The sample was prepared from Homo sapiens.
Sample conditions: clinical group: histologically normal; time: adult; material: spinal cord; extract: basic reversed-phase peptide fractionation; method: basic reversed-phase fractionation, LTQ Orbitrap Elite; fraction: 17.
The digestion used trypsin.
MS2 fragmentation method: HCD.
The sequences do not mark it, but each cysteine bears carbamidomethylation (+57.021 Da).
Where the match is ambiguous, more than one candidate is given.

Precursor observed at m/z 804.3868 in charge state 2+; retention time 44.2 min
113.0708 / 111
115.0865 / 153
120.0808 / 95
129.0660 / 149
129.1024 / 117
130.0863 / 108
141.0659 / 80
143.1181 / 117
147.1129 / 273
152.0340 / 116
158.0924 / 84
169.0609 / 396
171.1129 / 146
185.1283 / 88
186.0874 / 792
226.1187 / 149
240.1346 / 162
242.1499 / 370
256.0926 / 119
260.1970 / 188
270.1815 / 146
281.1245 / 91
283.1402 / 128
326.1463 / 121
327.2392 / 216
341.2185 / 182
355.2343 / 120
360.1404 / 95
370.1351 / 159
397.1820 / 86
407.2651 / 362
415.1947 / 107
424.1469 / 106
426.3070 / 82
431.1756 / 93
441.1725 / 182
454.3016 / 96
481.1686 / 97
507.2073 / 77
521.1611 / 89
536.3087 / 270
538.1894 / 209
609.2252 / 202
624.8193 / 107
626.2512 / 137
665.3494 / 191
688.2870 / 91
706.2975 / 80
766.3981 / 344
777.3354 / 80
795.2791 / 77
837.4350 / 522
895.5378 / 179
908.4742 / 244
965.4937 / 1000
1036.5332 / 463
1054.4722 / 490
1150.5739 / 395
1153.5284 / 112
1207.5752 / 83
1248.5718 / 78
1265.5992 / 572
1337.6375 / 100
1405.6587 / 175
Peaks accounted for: 147.1129 [y1 +K]; 260.1970 [y2 +I]; 407.2651 [y3 +F]; 536.3087 [y4 +E]; 665.3494 [y5 +E]; 766.3981 [y6 +T]; 837.4350 [y7 +A]; 908.4742 [y8 +A]; 965.4937 [y9 +G]; 1036.5332 [y10 +A]; 1150.5739 [y11 +N]; 1265.5992 [y12 +D]; 186.0874 [b2 +GQ]; 129.1024 [y1-H2O]; 130.0863 [y1-NH3]; 1248.5718 [y12-NH3]; 1405.6587 [y13-NH3]; 169.0609 [b2-NH3]; 326.1463 [b3-NH3]; 441.1725 [b4-NH3]; 626.2512 [b6-NH3]; 158.0924 [a2]; 129.0660 [internal-AG]; 360.1404 [internal-TEE]; 431.1756 [internal-ATEE]; 507.2073 [internal-TEEF]; 120.0808 [immonium F]
Assignment: GQR[Deamidated]DNAGAATEEFIK
Conf.: very high
Modifications: citrullination on R3; Precursor mass error: +0.2 ppm; Bonds covered: 13 of 14; Protein: Fructose-bisphosphate aldolase C (ALDOC, P09972); Position in protein: 316-330; Measured neutral mass: 1606.759 Da; Residues the ladder does not order: G1-Q2